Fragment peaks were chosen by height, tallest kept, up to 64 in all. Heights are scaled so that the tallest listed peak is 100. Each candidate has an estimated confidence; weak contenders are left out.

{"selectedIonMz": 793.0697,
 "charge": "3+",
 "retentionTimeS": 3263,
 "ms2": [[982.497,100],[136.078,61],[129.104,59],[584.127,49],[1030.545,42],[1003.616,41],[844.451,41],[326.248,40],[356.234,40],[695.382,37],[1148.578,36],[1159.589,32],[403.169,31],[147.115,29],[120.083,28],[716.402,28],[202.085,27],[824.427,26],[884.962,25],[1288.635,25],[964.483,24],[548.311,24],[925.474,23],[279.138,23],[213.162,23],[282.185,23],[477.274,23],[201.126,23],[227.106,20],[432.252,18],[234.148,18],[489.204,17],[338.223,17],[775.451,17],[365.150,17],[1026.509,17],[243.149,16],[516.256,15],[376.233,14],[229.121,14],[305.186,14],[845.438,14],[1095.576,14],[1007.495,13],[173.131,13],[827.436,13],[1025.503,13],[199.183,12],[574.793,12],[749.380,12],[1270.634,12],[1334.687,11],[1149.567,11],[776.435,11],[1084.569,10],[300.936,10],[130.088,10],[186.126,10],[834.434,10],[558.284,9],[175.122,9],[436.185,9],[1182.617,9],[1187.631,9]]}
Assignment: GGKLPEFDYTSSLGTEFATAASK
Confidence in the match: firm
Elemental formula: C106H161N25O37
Calculated mass: 2376.1485 Da
Error: +16.3 ppm
Intensity explained: 41%
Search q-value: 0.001
From protein: Foldase protein PrsA (prsA, A0AAW9K2S6)
Position in protein: 183-205
Termini: one end was not made by the enzyme
What each peak is: {"147.115": "y_1 +K", "234.148": "y_2 +S", "305.186": "y_3 +A", "477.274": "y_5 +TA", "548.311": "y_6 +A", "695.382": "y_7 +F", "824.427": "y_8 +E", "925.474": "y_9 +T", "982.497": "y_10 +G", "1095.576": "y_11 +L", "1182.617": "y_12 +S", "243.149": "b_3 +GGK", "356.234": "b_4 +L", "1007.495": "b_9", "129.104": "y_1-H2O", "130.088": "y_1-NH3", "964.483": "y_10-H2O", "338.223": "b_4-H2O", "489.204": "int PEFD", "120.083": "immonium F", "136.078": "immonium Y"}

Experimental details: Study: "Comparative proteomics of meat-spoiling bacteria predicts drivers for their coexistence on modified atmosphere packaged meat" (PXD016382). Sample details: material: bacterial cells; medium: meat simulation medium; time: exponential growth phase. Enzymatic digestion was performed using trypsin. Mass spectrometer Q Exactive HF-X, fragmentation HCD.